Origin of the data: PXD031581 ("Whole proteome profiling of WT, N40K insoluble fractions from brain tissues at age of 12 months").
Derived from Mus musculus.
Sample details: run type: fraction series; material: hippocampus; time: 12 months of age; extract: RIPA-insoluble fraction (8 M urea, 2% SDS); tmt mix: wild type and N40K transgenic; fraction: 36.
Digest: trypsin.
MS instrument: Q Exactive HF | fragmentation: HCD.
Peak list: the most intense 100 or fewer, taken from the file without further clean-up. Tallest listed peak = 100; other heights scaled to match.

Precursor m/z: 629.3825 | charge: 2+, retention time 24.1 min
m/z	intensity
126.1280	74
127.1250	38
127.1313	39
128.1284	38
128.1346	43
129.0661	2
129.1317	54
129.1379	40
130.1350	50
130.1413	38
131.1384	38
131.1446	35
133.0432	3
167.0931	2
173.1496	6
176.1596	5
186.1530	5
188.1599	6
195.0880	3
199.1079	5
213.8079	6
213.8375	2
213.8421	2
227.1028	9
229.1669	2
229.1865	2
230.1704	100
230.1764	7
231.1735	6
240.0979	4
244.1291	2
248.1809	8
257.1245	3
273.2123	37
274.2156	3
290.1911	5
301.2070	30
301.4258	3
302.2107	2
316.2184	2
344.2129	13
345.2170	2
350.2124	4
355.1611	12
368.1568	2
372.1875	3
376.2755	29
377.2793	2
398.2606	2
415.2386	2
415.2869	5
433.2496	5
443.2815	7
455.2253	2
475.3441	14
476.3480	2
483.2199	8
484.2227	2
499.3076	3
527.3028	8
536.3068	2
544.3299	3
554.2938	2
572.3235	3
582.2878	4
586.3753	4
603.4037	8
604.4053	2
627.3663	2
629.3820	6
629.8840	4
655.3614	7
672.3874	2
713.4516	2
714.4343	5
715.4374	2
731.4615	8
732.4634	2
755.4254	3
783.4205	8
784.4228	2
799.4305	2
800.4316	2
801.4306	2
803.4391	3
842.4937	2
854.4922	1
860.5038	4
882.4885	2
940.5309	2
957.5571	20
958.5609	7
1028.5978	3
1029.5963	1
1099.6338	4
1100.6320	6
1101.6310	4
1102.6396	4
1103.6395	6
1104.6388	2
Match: [TMT6plex]-APEQQVK[TMT6plex]
Reliability: high, 99%
Mods: a TMT 6/10/11-plex tag on the N-terminus and a TMT 6/10/11-plex tag on K7
Molecular formula: C50[13C]8H98N12[15N]2O16
Bonds covered: 6 of 6
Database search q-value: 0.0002
From protein: Triple functional domain protein (Trio, Q0KL02)
Species: Mus musculus
Neutral mass: 1256.750 Da
Identified fragments: 230.1704: tag ion | 126.1280: tag reporter | 129.1317: tag reporter | 130.1350: tag reporter | 128.1346: tag reporter | 129.1379: tag reporter | 127.1313: tag reporter | 130.1413: tag reporter | 131.1384: tag reporter | 128.1284: tag reporter | 127.1250: tag reporter | 273.2123: a1 | 131.1446: tag reporter | 301.2070: b1 | 376.2755: y1 | 957.5571: y6 | 475.3441: y2 | 355.1611: int. PEQ | 483.2199: int. PEQQ | 603.4037: y3 | 731.4615: y4 | 783.4205: b5 | 527.3028: b3 | 958.5609: y6 13C | 655.3614: b4 | 629.3820: p^2+ | 231.1735: tag ion 13C | 714.4343: y4-NH3 | 582.2878: int. PEQQV | 860.5038: y5 | 586.3753: y3-NH3 | 629.8840: p^2+ 13C | 499.3076: a3 | 755.4254: a5 | 274.2156: a1 13C | 398.2606: b2 | 627.3663: a4 | 377.2793: y1 13C | 940.5309: y6-NH3 | 732.4634: y4 13C | 784.4228: b5 13C | 604.4053: y3 13C | 484.2227: int. PEQQ 13C | 882.4885: b6 | 842.4937: y5-H2O | 476.3480: y2 13C | 302.2107: b1 13C | 715.4374: y4-NH3 13C | 713.4516: y4-H2O | 854.4922: a6